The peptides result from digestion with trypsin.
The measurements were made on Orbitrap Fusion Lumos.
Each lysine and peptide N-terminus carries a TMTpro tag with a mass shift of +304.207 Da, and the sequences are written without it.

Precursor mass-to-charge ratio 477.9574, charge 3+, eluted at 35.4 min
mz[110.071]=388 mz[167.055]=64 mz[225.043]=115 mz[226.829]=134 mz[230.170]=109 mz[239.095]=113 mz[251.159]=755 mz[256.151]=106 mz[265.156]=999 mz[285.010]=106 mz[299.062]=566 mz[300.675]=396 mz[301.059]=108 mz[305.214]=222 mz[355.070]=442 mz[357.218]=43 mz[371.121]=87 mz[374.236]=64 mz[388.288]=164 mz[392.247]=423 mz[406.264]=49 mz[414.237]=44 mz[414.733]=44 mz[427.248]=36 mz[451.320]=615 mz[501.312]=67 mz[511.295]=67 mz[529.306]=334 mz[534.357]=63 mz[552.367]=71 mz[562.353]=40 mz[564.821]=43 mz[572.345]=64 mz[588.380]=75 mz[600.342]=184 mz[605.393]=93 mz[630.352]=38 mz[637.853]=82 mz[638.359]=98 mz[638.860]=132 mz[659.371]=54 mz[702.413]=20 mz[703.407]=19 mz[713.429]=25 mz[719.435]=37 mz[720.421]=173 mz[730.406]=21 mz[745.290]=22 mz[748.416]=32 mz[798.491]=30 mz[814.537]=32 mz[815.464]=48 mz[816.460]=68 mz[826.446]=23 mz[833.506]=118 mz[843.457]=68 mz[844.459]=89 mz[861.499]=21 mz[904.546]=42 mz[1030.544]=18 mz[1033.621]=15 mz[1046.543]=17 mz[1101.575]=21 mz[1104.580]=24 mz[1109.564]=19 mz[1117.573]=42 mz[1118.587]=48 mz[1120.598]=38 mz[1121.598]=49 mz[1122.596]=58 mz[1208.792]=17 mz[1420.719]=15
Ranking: {"SHALNAT(-h2o)K": "75%"}
Neutral mass: 1430.850 Da
Identified fragments: 110.071: Imm-H, 256.151: b2-H2O++, 265.156: b2++, 300.675: b3++, 305.214: cleaved tag, 357.218: b4++, 392.247: b1, 414.237: b5++, 451.320: y1, 501.312: a2, 511.295: b2-H2O, 529.306: b2, 534.357: y2, 572.345: a3, 600.342: b3, 605.393: y3, 702.413: y4-NH3, 713.429: b4, 719.435: y4